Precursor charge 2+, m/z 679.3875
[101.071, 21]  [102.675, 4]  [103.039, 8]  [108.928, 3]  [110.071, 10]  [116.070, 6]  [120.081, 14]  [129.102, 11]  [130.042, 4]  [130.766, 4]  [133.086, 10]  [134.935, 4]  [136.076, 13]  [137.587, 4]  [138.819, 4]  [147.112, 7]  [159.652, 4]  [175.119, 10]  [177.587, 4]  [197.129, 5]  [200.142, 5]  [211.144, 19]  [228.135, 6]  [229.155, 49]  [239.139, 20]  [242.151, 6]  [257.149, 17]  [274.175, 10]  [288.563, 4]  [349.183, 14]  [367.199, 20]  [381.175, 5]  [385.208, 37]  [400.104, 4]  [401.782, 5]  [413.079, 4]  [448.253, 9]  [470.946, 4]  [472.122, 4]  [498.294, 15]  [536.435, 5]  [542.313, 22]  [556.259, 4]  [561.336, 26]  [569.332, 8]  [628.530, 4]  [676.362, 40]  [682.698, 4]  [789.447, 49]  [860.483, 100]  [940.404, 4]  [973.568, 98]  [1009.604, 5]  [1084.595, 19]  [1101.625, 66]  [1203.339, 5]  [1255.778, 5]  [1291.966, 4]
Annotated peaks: 175.119 y1+ | 349.183 y3+ | 448.253 y4+ | 561.336 y5+ | 676.362 y6+ | 789.447 y7+ | 860.483 y8+ | 973.568 y9+ | 1101.625 y10+ | 257.149 b2+ | 385.208 b3+ | 498.294 b4+ | 569.332 b5+ | 1009.604 b9+ | 1084.595 y10-NH3+ | 542.313 y10-H2O++ | 239.139 b2-H2O+ | 367.199 b3-H2O+ | 116.070 a1+ | 229.155 a2+ | 242.151 internal-LQ | 101.071 imm(Q)
Ranking:
1) (ac)-TLQLALDLVSSR (99%)
Calculated mass: 1356.7613 Da
Precursor mass error: -0.6 ppm
Share of listed intensity explained: 75%
Species: Homo sapiens
Observed mass: 1356.760 Da
Order taken from the database: T1-L2

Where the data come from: The sample was taken from Homo sapiens. The proteins underwent trypsin digestion. Note that fragmentation was by HCD.